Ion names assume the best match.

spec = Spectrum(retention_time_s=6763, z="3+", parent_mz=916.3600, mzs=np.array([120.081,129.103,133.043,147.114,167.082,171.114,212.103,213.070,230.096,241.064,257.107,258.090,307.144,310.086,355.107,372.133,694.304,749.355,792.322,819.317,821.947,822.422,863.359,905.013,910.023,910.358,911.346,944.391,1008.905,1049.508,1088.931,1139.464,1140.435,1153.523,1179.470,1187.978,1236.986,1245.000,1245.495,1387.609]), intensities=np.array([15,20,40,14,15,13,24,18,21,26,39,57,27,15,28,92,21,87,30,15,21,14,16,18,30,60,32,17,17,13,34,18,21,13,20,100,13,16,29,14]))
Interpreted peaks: {"147.114": "y1 +K", "307.144": "y2 +C[Carbamidomethyl]", "944.391": "y14(2+)", "1008.905": "y15(2+) +E", "1088.931": "y16(2+) +C[Carbamidomethyl]", "1139.464": "y17(2+) +T", "1187.978": "y18(2+) +P", "792.322": "y18(3+)", "1245.000": "y19(2+) +N", "258.090": "b2 +C[Carbamidomethyl]P", "372.133": "b3 +N", "129.103": "y1-H2O", "1179.470": "y18-NH3(2+)", "355.107": "b3-NH3", "133.043": "a1", "230.096": "a2", "910.023": "precursor-H2O(3+)", "910.358": "precursor-NH3(3+)", "212.103": "internal PN", "120.081": "immonium F", "1245.495": "y19(2+) isotope"}
Candidate: C[Carbamidomethyl]PNPTC[Carbamidomethyl]ENMNFSWRNEC[Carbamidomethyl]NQC[Carbamidomethyl]K picked at isotope +1
Certainty: 90%
Molecular formula: C109H164N36O38S5; Intensity explained: 63%; Precursor neutral mass: 2746.058 Da (M+1 peak); Residues the ladder does not order: C1-P2, N8-Q19

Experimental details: Sample origin: Homo sapiens. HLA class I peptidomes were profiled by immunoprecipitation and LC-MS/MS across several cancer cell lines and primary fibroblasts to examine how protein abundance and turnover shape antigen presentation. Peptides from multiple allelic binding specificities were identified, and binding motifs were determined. Conditions of this sample: material: cells; extract: HLA class I bound peptides (immunoprecipitation); fraction: SCX fraction 2. The method of fragmentation was HCD.